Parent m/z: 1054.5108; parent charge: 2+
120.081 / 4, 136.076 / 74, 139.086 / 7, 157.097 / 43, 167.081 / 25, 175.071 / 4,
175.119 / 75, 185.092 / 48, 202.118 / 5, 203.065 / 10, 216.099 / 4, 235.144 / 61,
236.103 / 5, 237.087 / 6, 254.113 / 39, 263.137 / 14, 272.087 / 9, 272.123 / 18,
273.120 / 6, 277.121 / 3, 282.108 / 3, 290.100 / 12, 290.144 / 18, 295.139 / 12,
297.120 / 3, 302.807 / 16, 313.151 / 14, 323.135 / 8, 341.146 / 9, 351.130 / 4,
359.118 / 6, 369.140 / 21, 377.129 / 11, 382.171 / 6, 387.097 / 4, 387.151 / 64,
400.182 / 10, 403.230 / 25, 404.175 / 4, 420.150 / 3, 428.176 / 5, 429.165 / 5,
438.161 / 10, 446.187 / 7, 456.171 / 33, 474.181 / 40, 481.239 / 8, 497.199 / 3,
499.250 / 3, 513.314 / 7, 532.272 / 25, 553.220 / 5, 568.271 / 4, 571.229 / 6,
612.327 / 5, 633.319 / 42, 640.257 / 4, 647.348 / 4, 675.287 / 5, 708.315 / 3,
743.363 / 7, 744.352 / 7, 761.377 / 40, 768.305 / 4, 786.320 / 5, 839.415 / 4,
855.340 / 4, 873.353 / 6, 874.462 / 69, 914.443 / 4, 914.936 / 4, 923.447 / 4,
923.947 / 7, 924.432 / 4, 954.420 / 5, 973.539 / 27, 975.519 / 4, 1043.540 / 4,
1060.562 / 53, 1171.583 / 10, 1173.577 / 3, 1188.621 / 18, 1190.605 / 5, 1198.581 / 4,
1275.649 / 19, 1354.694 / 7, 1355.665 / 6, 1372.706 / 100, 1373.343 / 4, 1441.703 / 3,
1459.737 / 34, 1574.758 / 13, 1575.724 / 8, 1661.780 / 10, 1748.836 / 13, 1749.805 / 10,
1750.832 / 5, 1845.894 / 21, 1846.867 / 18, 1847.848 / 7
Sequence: YVPSSDSPSQSVLQTEIDR - 0.99
Monoisotopic mass: 2107.0069 Da
Share of listed intensity explained: 78%
Bond coverage: 17 of 18
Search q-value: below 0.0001
Protein match: FAD:protein FMN transferase (apbE, B4EUU0)
Protein positions: 42-60
Organism: Proteus mirabilis
Order taken from the database: Y1-V2
Interpreted peaks: imm(Y) = 136.076, internal PS-CO = 157.097, internal PS-H2O = 167.081, internal SS = 175.071, y_1+ = 175.119, internal PS = 185.092, internal SD = 203.065, internal SQ = 216.099, a_2+ = 235.144, internal PSS-H2O = 254.113, b_2+ = 263.137, internal SSD-H2O = 272.087, internal PSS = 272.123, y_2-NH3+ = 273.120, internal SSD = 290.100, y_2+ = 290.144, internal PSQ-H2O = 295.139, internal PSQ = 313.151, internal SSDS = 377.129, internal PSSD = 387.151, internal SPSQ = 400.182, y_3+ = 403.230, internal PSSDS = 474.181, internal PSQSV = 499.250, y_4+ = 532.272, y_5+ = 633.319, y_6-H2O+ = 743.363, y_6-NH3+ = 744.352, y_6+ = 761.377, y_7+ = 874.462, y_17-H2O++ = 914.443, y_17-NH3++ = 914.936, y_17++ = 923.447, y_17++ 13C = 923.947, y_8+ = 973.539, y_9-NH3+ = 1043.540, y_9+ = 1060.562, y_10-NH3+ = 1171.583, y_10+ = 1188.621, y_11+ = 1275.649, y_12-H2O+ = 1354.694, y_12-NH3+ = 1355.665, y_12+ = 1372.706, y_13+ = 1459.737, y_14+ = 1574.758, y_15+ = 1661.780, y_16+ = 1748.836, y_17+ = 1845.894

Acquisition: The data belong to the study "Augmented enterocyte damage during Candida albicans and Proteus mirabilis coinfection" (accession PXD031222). Organisms in this study: Candida albicans and Proteus mirabilis HI4320. Sample conditions: strain: HI4320; medium: KBM cell culture medium; treatment: none (unconditioned medium); time: 5 h. Proteolysis: trypsin. MS/MS acquired on Q Exactive HF.